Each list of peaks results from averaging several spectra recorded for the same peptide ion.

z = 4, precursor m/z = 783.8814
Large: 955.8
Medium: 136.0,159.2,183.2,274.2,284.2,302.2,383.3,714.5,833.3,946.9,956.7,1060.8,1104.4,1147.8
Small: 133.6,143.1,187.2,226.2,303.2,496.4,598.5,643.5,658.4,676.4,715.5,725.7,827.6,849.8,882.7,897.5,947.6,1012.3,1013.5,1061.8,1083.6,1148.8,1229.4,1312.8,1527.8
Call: DWMGSVYSSPIPDTFHNGQWIAFLHVK, 99%
Modified residues: none | Calculated monoisotopic mass: 3131.4964 Da | Intensity explained: 74% | Bonds covered: 15 of 26 | Order not shown by the fragments: D1-W2, M3-V6, P12-D13, T14-F15, N17-W20, H25-K27
Identified fragments: 136.0 (imm. Y), 159.2 (imm. W), 274.2 (a2), 284.2 (b2-H2O), 302.2 (b2), 383.3 (y3), 496.4 (y4), 643.5 (y5), 658.4 (b6-H2O), 676.4 (b6), 714.5 (y6), 715.5 (y6+i), 725.7 (y12(2+)), 827.6 (y7), 849.8 (y14(2+)), 946.9 (y16-H2O(2+) or y16-NH3(2+)), 955.8 (y16(2+)), 1012.3 (y17(2+)), 1013.5 (b9), 1060.8 (y18(2+) or b19(2+)), 1104.4 (y19(2+)), 1147.8 (y20(2+)), 1229.4 (y21(2+)), 1312.8 (y11)

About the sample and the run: Sample origin: Zea mays. The data were collected using HCD fragmentation. MS2 resolution: low (0.5 m/z tolerance).